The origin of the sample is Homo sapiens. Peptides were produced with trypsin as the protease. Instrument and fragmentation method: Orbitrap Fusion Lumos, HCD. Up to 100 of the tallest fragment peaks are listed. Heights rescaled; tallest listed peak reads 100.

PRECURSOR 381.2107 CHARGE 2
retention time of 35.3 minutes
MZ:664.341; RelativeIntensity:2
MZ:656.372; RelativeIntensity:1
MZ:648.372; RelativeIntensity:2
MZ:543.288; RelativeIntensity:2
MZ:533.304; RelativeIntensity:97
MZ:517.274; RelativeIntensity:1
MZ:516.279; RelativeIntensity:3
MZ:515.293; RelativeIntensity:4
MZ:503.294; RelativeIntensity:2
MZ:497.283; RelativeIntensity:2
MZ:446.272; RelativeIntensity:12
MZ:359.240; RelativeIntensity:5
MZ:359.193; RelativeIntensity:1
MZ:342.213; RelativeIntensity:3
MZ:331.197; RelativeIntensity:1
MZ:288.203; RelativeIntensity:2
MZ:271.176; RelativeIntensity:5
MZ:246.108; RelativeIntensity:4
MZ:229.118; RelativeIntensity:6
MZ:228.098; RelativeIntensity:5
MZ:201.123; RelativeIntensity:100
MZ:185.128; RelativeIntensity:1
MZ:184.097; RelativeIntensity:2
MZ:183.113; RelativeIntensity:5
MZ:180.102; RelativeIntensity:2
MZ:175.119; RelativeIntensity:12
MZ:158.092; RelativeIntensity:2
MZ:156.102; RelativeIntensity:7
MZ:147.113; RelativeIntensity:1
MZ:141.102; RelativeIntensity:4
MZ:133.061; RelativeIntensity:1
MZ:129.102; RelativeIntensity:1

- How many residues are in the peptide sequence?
  It contains 7 residues.

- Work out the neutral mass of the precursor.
  Applying (m/z − 1.00728) × 2 yields 760.407 Da.

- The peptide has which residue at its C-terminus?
  Arginine, written R.

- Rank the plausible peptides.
  DISSALR
Confidence: 0.99

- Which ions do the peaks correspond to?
  158.092 y1-NH3
175.119 y1
185.128 internal AL
201.123 a2
228.098 internal SSA-H2O
229.118 b2
246.108 internal SSA
271.176 y2-NH3
288.203 y2
342.213 y3-NH3
359.193 internal ISSA
359.240 y3
446.272 y4
515.293 y5-H2O
516.279 y5-NH3
533.304 y5

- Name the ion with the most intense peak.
  The ion a2 accounts for m/z 201.123: the first 2 residues (DI), charge 1+, minus CO.

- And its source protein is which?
  Ribonuclease inhibitor (RNH1, P13489), residues 47 to 53.